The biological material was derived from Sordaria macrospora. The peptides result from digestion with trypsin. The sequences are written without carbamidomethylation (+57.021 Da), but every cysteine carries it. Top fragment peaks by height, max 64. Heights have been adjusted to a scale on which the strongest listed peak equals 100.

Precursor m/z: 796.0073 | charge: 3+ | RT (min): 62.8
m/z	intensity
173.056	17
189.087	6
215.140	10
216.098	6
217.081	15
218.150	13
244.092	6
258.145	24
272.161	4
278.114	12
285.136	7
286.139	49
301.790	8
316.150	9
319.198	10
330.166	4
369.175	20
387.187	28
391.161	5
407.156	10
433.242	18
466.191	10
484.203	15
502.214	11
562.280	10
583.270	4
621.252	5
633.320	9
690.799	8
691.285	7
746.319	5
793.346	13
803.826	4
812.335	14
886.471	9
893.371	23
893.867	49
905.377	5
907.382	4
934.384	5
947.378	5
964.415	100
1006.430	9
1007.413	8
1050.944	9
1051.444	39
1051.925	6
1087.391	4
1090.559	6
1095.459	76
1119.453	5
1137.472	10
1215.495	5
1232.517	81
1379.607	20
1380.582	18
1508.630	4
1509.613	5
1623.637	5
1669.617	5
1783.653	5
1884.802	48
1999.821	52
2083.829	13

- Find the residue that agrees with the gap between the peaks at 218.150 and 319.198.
  The peaks are 101.048 apart, matching threonine (T) with residue mass 101.048.

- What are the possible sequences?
    DGLTDVYNEFHMGNCAENTAK [high]

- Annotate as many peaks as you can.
  * 173.056 = b2
* 189.087 = int(TD-CO)
* 215.140 = int(LT)
* 216.098 = int(NT)
* 217.081 = int(TD)
* 218.150 = y2
* 244.092 = int(NE)
* 258.145 = a3
* 272.161 = int(GLT)
* 278.114 = int(YN)
* 285.136 = int(FH)
* 286.139 = b3
* 316.150 = int(TDV)
* 319.198 = y3
* 330.166 = int(LTD)
* 369.175 = b4-H2O
* 387.187 = b4
* 391.161 = int(NEF)
* 407.156 = int(YNE)
* 433.242 = y4
* 484.203 = b5-H2O
* 502.214 = b5
* 562.280 = y5
* 583.270 = b6-H2O
* 633.320 = y6
* 793.346 = y7
* 893.371 = y15++
* 907.382 = y8
* 934.384 = y16-NH3++
* 947.378 = y9-NH3
* 964.415 = y9
* 1050.944 = y18++
* 1095.459 = y10
* 1137.472 = b10-NH3
* 1215.495 = y11-NH3
* 1232.517 = y11
* 1508.630 = y13
* 1884.802 = y16
* 1999.821 = y17
* 2083.829 = y18-NH3

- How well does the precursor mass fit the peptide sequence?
  The theoretical m/z is 796.0073, which gives an error of 0.0 ppm.

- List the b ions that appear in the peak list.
  b2, b3, b4 and b5.